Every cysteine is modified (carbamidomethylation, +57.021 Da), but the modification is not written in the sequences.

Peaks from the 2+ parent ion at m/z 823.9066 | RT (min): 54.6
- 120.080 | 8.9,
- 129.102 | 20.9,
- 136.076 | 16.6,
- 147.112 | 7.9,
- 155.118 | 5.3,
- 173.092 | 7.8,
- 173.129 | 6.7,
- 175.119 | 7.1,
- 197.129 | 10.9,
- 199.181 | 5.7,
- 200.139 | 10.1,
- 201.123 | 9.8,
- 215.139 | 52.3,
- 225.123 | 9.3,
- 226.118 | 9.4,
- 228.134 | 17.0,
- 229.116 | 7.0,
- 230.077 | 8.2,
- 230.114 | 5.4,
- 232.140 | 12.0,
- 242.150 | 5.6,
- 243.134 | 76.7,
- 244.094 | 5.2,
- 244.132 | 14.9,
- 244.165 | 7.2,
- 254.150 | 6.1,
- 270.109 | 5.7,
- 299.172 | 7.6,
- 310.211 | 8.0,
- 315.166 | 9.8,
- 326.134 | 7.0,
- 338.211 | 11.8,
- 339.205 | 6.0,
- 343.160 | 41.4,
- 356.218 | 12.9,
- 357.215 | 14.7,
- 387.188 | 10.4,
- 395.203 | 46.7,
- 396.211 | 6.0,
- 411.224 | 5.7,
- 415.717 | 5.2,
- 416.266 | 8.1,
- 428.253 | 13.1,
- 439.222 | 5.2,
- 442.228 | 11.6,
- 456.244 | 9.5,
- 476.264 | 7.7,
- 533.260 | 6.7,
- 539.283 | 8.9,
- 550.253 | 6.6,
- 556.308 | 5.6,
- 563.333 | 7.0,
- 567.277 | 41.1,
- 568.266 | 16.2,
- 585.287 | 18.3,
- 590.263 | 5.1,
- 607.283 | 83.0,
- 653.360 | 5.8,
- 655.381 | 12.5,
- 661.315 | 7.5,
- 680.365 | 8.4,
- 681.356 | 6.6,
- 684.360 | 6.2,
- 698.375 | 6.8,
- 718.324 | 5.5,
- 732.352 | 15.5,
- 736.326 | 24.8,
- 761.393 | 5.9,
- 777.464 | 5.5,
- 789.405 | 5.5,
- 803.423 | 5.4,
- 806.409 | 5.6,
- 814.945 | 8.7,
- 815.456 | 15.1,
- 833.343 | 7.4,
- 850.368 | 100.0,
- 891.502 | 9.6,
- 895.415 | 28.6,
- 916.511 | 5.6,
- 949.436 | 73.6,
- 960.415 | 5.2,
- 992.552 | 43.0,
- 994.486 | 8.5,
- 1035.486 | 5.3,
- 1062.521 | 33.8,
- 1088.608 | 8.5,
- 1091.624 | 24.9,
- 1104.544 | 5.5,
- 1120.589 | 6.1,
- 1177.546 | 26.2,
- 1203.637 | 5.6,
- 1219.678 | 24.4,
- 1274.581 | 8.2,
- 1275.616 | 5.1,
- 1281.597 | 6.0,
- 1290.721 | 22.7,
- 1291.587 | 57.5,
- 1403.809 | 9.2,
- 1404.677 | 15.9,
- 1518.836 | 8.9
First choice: ELINDLVNEPDGRY
Certainty: firm, 99%
PTMs: none; Elemental formula: C71H111N19O26; Matched intensity: 57%; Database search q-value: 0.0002; Taxon: Psylliodes chrysocephalus; Measured neutral mass: 1645.799 Da
Peak assignments:
mz,ion
395.203,y3
607.283,y5
736.326,y6
850.368,y7
949.436,y8
1062.521,y9
1177.546,y10
1291.587,y11
1404.677,y12
243.134,b2
356.218,b3
585.287,b5
698.375,b6
590.263,y5-NH3
833.343,y7-NH3
225.123,b2-H2O
338.211,b3-H2O
567.277,b5-H2O
568.266,b5-NH3
680.365,b6-H2O
215.139,a2
200.139,internal-IN-CO
201.123,internal-DL-CO
228.134,internal-IN
229.116,internal-DL
230.077,internal-ND
244.094,internal-NE
270.109,internal-PDG
343.160,internal-IND
442.228,internal-NDLV
456.244,internal-LIND
136.076,Imm-Y
Apparently also in the isolation window: KDIAQVTNTLFALGR/2 at m/z 823.97, with y1 175.119, y2 232.140, b3 357.215, b4 428.253, b5 556.308, y5 563.333, b6 655.381, y7 777.464, y8 891.502, y9 992.552, y10 1091.624, y11 1219.678, y12 1290.721, y13 1403.809, y14 1518.836

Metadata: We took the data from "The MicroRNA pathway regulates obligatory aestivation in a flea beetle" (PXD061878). Origin (species): Psylliodes chrysocephalus. Experimental condition: material: whole body, adult females (pool of 4). Cleaved with trypsin. Peptides were fragmented with HCD and the spectra were recorded on Q Exactive.